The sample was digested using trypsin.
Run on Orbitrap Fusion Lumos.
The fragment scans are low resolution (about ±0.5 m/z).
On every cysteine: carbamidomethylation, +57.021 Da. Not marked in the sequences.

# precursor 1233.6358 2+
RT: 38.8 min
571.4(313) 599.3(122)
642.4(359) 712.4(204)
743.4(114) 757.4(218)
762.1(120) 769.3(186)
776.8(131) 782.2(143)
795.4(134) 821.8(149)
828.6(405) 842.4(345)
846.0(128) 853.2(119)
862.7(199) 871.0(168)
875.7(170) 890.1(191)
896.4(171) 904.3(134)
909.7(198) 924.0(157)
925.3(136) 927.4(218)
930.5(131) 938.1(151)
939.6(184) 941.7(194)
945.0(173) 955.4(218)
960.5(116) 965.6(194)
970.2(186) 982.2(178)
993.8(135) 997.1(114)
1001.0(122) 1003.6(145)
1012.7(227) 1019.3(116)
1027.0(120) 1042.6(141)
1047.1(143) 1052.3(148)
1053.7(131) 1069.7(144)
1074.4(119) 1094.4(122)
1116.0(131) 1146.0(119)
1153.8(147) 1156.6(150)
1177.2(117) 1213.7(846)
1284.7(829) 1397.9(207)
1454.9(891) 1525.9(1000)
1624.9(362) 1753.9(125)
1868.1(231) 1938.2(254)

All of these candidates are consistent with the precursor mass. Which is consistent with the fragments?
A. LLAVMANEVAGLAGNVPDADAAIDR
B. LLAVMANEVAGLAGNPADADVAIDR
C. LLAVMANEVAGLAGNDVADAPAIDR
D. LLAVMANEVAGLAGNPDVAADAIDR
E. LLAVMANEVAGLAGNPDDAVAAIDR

C

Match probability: 99%
Peak assignments: 571.4 is y5+, 642.4 is y6+, 757.4 is y7+, 828.6 is y8+, 842.4 is b8+, 941.7 is b9+, 970.2 is y20++, 1012.7 is b10+, 1042.6 is y10+, 1069.7 is b11+, 1156.6 is y11+, 1177.2 is y24++, 1213.7 is y12+, 1284.7 is y13+, 1397.9 is y14+, 1454.9 is y15+, 1525.9 is y16+, 1624.9 is y17+, 1753.9 is y18+, 1868.1 is y19+